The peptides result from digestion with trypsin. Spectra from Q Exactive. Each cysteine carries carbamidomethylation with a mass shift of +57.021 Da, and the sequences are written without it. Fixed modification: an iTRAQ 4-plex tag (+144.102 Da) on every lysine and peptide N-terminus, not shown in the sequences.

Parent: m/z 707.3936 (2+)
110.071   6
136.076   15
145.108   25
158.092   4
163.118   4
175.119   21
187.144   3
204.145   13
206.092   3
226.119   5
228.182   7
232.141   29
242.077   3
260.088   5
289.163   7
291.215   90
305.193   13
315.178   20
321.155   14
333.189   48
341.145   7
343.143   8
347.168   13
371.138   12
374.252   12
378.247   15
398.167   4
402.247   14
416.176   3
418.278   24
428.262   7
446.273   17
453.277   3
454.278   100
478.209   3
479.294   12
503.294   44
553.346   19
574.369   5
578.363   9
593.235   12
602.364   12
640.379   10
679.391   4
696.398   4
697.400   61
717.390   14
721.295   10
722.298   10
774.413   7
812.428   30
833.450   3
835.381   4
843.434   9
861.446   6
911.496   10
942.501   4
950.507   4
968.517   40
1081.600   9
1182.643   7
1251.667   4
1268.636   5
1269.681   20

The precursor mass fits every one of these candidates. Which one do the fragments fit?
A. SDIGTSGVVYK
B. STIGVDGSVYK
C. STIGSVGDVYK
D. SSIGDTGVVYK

Best fit: B
Compare the matched b and y ions: 7 for A, 18 for B, 12 for C and 6 for D.

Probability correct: 99%
Assigned peaks: {"imm. Y": 136.076, "intact tag": 145.108, "a_1": 204.145, "b_1": 232.141, "int(DGS-18)": 242.077, "int(DGS)": 260.088, "y_1": 291.215, "a_2": 305.193, "b_2-18": 315.178, "b_2": 333.189, "a_3": 418.278, "b_3-18": 428.262, "b_3": 446.273, "y_2": 454.278, "b_4": 503.294, "y_3": 553.346, "a_5": 574.369, "b_5": 602.364, "y_4": 640.379, "y_5-18": 679.391, "y_5": 697.400, "b_6": 717.390, "b_7": 774.413, "y_6": 812.428, "a_8": 833.450, "b_8-18": 843.434, "b_8": 861.446, "y_7": 911.496, "b_9-18": 942.501, "y_8-18": 950.507, "y_8": 968.517, "y_9": 1081.600, "y_10": 1182.643}